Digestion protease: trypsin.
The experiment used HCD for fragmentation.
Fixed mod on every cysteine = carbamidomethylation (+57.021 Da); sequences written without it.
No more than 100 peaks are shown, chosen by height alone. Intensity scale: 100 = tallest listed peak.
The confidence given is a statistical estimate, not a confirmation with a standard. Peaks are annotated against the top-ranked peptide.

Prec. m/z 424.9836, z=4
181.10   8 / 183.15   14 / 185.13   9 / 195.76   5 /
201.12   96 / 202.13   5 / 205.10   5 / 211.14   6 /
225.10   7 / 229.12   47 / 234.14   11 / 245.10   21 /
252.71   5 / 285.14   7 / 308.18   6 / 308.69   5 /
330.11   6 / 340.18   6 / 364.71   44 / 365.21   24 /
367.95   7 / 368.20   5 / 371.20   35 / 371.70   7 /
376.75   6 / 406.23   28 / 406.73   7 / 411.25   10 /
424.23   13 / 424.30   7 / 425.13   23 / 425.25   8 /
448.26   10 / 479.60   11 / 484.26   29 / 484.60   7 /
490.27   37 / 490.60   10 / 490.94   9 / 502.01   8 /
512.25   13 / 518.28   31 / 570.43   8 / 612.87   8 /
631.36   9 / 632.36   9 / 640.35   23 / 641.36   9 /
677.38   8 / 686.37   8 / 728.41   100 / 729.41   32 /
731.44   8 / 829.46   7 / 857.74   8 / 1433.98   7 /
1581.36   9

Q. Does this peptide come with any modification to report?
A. Yes, list oxidation on M4.

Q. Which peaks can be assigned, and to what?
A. 183.15 -> internal-PL-CO | 201.12 -> a2 | 202.13 -> a2 M+1 | 211.14 -> internal-PL | 225.10 -> internal-HS | 229.12 -> b2 | 234.14 -> y2 | 245.10 -> internal-PM[Oxidation] | 285.14 -> internal-FH | 364.71 -> y6++ | 365.21 -> y6++ M+1 | 367.95 -> y13++++ | 368.20 -> y13++++ M+1 | 371.20 -> y3 | 406.23 -> y7-H2O++ | 406.73 -> y7-H2O++ M+1 | 490.27 -> y13+++ | 490.60 -> y13+++ M+1 | 490.94 -> y13+++ M+2 | 512.25 -> internal-PM[Oxidation]GPL | 518.28 -> y4 | 612.87 -> y11++ | 631.36 -> y5 | 640.35 -> internal-PM[Oxidation]GPLK | 641.36 -> internal-PM[Oxidation]GPLK M+1 | 686.37 -> y12++ | 728.41 -> y6 | 729.41 -> y6 M+1 | 829.46 -> y7

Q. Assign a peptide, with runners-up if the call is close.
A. VEPM[Oxidation]GPLKTPLFHSK - very high